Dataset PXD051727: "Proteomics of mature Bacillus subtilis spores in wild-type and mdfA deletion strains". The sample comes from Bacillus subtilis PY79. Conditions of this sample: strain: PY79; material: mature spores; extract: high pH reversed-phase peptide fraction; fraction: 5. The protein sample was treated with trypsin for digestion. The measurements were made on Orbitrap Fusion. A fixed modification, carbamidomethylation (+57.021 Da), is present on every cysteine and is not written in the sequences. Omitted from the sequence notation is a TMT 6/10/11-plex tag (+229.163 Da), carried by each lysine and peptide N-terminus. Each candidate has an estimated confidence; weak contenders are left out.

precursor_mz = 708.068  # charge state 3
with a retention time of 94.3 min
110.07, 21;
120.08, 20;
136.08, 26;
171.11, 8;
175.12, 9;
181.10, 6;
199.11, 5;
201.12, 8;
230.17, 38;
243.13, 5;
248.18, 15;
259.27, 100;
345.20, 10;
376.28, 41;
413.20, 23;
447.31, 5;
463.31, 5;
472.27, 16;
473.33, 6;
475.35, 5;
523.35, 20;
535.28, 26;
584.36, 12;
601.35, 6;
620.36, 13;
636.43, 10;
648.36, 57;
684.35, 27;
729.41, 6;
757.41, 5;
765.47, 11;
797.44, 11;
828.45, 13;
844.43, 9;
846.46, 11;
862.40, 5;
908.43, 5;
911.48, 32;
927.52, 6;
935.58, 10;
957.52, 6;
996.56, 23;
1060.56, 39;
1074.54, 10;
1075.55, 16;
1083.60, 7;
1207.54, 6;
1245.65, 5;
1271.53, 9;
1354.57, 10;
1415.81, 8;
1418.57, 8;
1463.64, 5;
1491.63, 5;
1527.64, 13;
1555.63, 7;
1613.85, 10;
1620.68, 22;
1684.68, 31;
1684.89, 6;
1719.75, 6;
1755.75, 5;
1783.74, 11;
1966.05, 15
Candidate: QNPDINYIGIELFK, very strong, 99%
Modifications: only the fixed ones; Theoretical neutral mass: 2121.1876 Da; Intensity explained: 29%; Backbone bonds with an ion: 10 of 13; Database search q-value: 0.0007; Protein: tRNA (guanine-N(7)-)-methyltransferase (trmB, O34522); Residues: 59-72; Taxon: Bacillus subtilis; Order not fixed by the main ion series: Q1-N2, P3-D4, G9-I10
Interpreted peaks:
110.07, 21 "?";
120.08, 20 "F immonium";
136.08, 26 "Y immonium";
171.11, 8 "?";
175.12, 9 "?";
181.10, 6 "?";
199.11, 5 "?";
201.12, 8 "?";
230.17, 38 "intact tag";
243.13, 5 "?";
248.18, 15 "?";
259.27, 100 "?";
345.20, 10 "?";
376.28, 41 "y1";
413.20, 23 "?";
447.31, 5 "?";
463.31, 5 "?";
472.27, 16 "b2";
473.33, 6 "?";
475.35, 5 "?";
523.35, 20 "y2";
535.28, 26 "?";
584.36, 12 "?";
601.35, 6 "?";
620.36, 13 "?";
636.43, 10 "y3";
648.36, 57 "?";
684.35, 27 "b4";
729.41, 6 "?";
757.41, 5 "?";
765.47, 11 "y4";
797.44, 11 "b5";
828.45, 13 "?";
844.43, 9 "?";
846.46, 11 "?";
862.40, 5 "?";
908.43, 5 "?";
911.48, 32 "b6";
927.52, 6 "?";
935.58, 10 "y6";
957.52, 6 "?";
996.56, 23 "?";
1060.56, 39 "?";
1074.54, 10 "b7";
1075.55, 16 "?";
1083.60, 7 "?";
1207.54, 6 "?";
1245.65, 5 "?";
1271.53, 9 "?";
1354.57, 10 "?";
1415.81, 8 "?";
1418.57, 8 "?";
1463.64, 5 "?";
1491.63, 5 "?";
1527.64, 13 "?";
1555.63, 7 "?";
1613.85, 10 "?";
1620.68, 22 "?";
1684.68, 31 "?";
1684.89, 6 "?";
1719.75, 6 "?";
1755.75, 5 "?";
1783.74, 11 "?";
1966.05, 15 "?"